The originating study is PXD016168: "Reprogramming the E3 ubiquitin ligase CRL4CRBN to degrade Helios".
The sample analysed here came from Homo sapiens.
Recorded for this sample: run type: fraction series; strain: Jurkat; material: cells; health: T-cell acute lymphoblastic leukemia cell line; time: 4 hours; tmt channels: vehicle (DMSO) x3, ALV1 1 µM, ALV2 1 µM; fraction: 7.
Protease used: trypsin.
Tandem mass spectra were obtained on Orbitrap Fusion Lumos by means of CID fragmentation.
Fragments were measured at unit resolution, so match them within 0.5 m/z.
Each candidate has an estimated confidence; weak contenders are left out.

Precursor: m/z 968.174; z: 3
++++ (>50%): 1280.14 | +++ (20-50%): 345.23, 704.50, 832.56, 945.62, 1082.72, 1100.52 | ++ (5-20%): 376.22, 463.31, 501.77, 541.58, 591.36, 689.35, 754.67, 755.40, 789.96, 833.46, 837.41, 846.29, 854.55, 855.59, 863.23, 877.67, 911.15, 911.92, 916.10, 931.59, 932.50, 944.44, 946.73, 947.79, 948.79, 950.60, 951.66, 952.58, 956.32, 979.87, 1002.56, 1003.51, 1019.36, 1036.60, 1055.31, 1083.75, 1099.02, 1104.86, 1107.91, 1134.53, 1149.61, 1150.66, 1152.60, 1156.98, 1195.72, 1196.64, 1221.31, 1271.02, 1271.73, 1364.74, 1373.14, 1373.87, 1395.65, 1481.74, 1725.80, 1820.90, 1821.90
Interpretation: [TMT6plex]-N[Deamidated]WSAAGNAFC[Carbamidomethyl]QAAQLHLQLQSK[TMT6plex] [probable]
Modified residues: a TMT 6/10/11-plex tag on the N-terminus, deamidation on N1, carbamidomethylation on C10 and a TMT 6/10/11-plex tag on K22; Formula: C122[13C]8H202N34[15N]2O37S; Calculated mass: 2901.4961 Da; Explained intensity: 57%; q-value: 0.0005; Precursor neutral mass: 2901.500 Da
Fragment ions:
m/z 376.22: y1 +K[TMT6plex]
m/z 463.31: y2 +S
m/z 591.36: y3 +Q
m/z 704.50: y4 +L
m/z 832.56: y5 +Q
m/z 945.62: y6 +L
m/z 1082.72: y7 +H
m/z 1195.72: y8 +L
m/z 877.67: y13(2+)
m/z 1107.91: y18(2+)
m/z 1280.14: y21(2+) +WSA
m/z 345.23: b1 +[TMT6plex]-N[Deamidated]
m/z 689.35: b4 +WSA
m/z 931.59: b7 +AGN
m/z 1002.56: b8 +A
m/z 501.77: b8(2+)
m/z 1149.61: b9 +F
m/z 854.55: b14(2+)
m/z 1820.90: b15 +L
m/z 911.15: b15(2+)
m/z 979.87: b16(2+) +H
m/z 1100.52: b18(2+) +LQ
m/z 1156.98: b19(2+) +L
m/z 833.46: y5 M+1
m/z 1003.51: b8 M+1
m/z 1083.75: y7 M+1
m/z 1150.66: b9 M+1
m/z 1196.64: y8 M+1
m/z 1821.90: b15 M+1